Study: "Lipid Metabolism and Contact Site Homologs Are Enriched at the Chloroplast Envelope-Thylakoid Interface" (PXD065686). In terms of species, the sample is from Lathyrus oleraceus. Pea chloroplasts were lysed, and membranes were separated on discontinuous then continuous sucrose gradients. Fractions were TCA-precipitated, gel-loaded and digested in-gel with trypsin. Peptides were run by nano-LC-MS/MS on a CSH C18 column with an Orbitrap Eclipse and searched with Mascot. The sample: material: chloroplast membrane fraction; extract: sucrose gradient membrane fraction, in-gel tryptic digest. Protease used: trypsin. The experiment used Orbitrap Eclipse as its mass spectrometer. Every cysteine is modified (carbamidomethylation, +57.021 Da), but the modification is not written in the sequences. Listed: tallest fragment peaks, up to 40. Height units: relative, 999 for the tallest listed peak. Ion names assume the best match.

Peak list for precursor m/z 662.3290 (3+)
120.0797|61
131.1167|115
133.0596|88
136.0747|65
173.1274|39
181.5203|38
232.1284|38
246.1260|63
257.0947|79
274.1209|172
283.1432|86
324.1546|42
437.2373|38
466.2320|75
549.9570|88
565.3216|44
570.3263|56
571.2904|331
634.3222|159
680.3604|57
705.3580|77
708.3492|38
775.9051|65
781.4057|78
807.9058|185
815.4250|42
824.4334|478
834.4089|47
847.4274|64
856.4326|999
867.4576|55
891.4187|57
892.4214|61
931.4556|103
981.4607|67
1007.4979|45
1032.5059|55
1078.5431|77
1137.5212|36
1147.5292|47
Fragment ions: y4 = 466.23, y6 +PA = 634.32, y7 +A = 705.36, y8 +E = 834.41, y9 +P = 931.46, y10 +T = 1032.51, y11 +D = 1147.53, y15²⁺ = 807.91, y16²⁺ +P = 856.43, y16³⁺ = 571.29, b2 +IC = 274.12, y6-CH4SO = 570.33, y9-CH4SO = 867.46, y15-CH4SO²⁺ = 775.91, y16-CH4SO²⁺ = 824.43, y16-H2O²⁺ = 847.43, a2 = 246.13, int. PPE = 324.15, int. PPEI = 437.24, int. PPEIKD = 680.36
Peptide: ICPPEIKDTPEAPAM(ox)ATK
Match confidence: 50%
Other possibilities: LCPPEIKDTPEAPAM(ox)ATK (confidence 50%)
The I/L forms fit the peaks equally well.